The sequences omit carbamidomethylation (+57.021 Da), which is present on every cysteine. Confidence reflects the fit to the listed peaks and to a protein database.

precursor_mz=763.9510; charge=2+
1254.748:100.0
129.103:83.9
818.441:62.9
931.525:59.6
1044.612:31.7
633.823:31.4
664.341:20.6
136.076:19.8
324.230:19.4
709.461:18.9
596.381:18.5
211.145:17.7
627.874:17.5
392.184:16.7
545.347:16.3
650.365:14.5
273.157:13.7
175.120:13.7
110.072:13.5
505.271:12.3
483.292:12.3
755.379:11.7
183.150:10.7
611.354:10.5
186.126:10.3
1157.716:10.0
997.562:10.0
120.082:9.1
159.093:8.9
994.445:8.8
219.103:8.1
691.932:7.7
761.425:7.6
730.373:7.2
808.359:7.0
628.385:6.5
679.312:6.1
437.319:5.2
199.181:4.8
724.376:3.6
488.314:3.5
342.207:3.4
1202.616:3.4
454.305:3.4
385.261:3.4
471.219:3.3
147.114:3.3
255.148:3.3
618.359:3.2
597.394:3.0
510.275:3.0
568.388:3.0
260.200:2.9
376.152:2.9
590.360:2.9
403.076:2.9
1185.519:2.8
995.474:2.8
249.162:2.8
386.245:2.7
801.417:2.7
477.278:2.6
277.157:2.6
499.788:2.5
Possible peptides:
#1 SGKPLLIGTDVSLAR | 99%
Molecular formula: C67H119N19O21; Monoisotopic mass: 1525.8828 Da; Error: +3.0 ppm; Matched intensity: 53%; Bond coverage: 8 of 14; Protein match: DDB1- and CUL4-associated factor 1 (DCAF1, Q9Y4B6); Taxon: Homo sapiens; Measured neutral mass: 1525.887 Da; Residues whose order the peaks leave open: S1-G2, P4-L5, T9-D10, V11-A14
Ions assigned: 1254.748 y12; 818.441 y8; 931.525 y9; 1044.612 y10; 324.230 internal-PLL; 709.461 b7; 596.381 b6; 211.145 internal-PL; 627.874 y12²⁺; 545.347 y5; 273.157 b3; 175.120 y1; 483.292 b5; 183.150 internal-PL-CO; 186.126 internal-GK; 691.932 y13²⁺; 761.425 y7; 255.148 b3-H2O; 568.388 a6; 801.417 y8-NH3

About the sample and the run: This one is from Homo sapiens. Fragmentation was carried out by HCD.